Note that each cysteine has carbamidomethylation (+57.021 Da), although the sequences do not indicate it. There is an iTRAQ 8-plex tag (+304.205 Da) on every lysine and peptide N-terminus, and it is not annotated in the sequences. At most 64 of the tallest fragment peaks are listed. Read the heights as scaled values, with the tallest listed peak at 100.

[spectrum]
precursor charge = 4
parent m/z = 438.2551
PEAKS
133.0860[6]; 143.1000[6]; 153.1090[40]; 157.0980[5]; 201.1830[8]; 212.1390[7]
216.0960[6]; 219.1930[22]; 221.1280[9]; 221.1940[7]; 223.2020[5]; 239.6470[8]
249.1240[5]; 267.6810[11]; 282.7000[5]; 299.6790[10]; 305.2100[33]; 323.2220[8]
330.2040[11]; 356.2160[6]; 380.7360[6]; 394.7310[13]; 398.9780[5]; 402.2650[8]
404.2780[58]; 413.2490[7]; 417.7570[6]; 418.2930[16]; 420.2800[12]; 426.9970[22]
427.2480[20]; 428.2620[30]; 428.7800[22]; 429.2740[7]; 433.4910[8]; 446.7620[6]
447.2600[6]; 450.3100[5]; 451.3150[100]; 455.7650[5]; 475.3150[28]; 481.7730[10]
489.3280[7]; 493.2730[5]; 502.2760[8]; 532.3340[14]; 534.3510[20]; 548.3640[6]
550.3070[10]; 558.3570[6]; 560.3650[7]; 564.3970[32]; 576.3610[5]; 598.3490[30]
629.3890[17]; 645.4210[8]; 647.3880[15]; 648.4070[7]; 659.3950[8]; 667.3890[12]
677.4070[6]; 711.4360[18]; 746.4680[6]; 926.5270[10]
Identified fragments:
y2-CH4SO++ 267.6810
y2++ 299.6790
whole tag 305.2100
y3++ 356.2160
b1 404.2780
y1 451.3150
b2 475.3150
y2-CH4SO 534.3510
a3 548.3640
b3-H2O 558.3570
b3 576.3610
y2 598.3490
b4-H2O 659.3950
b4 677.4070
y3 711.4360
y5 926.5270
Proposed sequence: VATTFSQLM[Oxidation]K (prob. 0.99)
Chemical formula: C64[13C]14H132N18[15N]2O22S | Intensity explained: 41% | Bond coverage: 8 of 9 | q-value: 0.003 | Protein match: ATP synthase subunit O, mitochondrial (PTTT1_LOCUS46706, A0A8J9SHL9) | Residues: 133-142 | Order not fixed by the main ion series: S6-Q7

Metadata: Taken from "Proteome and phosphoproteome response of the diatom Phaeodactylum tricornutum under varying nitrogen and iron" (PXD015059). The biological source of the sample is Phaeodactylum tricornutum. Sample details: material: cells. The digesting enzyme was trypsin. The instrument in this experiment was LTQ Orbitrap Velos.